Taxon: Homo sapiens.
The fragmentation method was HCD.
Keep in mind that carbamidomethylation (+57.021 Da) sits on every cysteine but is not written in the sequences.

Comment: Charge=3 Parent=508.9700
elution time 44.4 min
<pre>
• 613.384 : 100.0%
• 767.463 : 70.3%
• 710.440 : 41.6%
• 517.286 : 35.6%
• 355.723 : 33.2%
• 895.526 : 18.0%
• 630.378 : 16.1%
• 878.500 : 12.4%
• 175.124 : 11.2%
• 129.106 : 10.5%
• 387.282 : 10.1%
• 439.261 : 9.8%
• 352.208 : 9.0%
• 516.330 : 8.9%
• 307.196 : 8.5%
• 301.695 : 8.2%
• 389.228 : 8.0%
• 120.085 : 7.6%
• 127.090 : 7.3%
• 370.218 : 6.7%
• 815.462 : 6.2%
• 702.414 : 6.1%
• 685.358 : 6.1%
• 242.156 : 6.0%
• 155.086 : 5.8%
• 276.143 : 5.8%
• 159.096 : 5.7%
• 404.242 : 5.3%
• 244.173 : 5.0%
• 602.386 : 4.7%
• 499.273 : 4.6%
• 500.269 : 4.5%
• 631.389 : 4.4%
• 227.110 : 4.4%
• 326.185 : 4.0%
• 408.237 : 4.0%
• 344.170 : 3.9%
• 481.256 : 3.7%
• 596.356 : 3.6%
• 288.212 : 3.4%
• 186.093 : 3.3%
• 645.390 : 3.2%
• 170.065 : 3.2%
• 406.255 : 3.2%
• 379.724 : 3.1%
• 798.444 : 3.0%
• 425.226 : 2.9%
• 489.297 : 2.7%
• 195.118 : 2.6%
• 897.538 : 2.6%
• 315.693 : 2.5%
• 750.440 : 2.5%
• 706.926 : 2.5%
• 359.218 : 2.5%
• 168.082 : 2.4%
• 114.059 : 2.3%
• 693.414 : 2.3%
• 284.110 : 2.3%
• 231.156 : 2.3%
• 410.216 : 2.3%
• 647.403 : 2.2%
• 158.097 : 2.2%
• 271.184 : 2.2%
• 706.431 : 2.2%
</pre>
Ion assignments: 815.462 b7 | 408.237 b7++ | 798.444 b7-NH3
Candidate: LKQFIQGPPEVIR
Match confidence: weak, 60%
Neutral mass: 1523.888 Da